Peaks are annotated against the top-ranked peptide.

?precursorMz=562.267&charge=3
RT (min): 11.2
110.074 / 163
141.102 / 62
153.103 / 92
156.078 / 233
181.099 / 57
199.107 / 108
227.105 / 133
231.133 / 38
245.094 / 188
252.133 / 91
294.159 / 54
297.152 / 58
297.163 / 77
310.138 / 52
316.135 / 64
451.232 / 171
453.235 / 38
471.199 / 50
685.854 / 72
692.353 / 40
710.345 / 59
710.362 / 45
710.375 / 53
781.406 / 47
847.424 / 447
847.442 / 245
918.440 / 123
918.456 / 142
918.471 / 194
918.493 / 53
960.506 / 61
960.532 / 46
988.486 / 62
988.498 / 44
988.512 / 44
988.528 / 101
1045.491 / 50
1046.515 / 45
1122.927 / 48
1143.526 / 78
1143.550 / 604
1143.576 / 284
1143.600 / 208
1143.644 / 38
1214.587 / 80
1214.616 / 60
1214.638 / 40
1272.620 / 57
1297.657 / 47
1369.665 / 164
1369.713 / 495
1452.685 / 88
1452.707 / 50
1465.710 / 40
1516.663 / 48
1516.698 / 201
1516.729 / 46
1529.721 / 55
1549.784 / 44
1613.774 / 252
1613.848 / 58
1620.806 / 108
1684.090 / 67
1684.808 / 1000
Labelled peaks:
1684.808	precursor+
847.424	y7+
1143.576	y10+
1613.774	y14+
156.078	y1+
1516.698	y13+
451.232	y8-NH3++
1369.665	y12+
110.074	imm. H
918.456	y8+
252.133	b3-CH4SO+
316.135	b3+
141.102	a2+
297.152	internal PQA
1272.620	y11+
1529.721	b14+
1452.707	y13-CH4SO+
471.199	internal PM(ox)PE
1046.515	y9+
1465.710	b14-CH4SO+
692.353	internal PGRYFA
Proposed peptide: APM(ox)PEPQAPGRYFAH
Conf.: secure, 99%
Competing matches: -
Molecular formula: C76H109N21O21S
Intensity explained: 46%
Bond coverage: 9 of 14
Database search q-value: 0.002
Measured neutral mass: 1683.779 Da
Residues whose order the peaks leave open: P9-A14

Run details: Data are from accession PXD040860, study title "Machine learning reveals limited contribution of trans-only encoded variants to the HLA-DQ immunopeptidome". The sample is from Homo sapiens. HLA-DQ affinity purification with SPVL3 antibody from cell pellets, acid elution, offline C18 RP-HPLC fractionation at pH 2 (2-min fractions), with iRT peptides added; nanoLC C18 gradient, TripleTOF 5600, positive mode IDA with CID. Conditions of this sample: run type: fraction series; strain: IHW09072; material: HLA-homozygous B lymphoblastoid cells; medium: RPMI with 15% fetal bovine serum and sodium pyruvate; extract: HLA-DQ-bound peptides (SPVL3 antibody affinity eluate); fraction: RP-HPLC fraction 19. No protease digestion was performed before the peptides were measured. Spectra from TripleTOF 5600.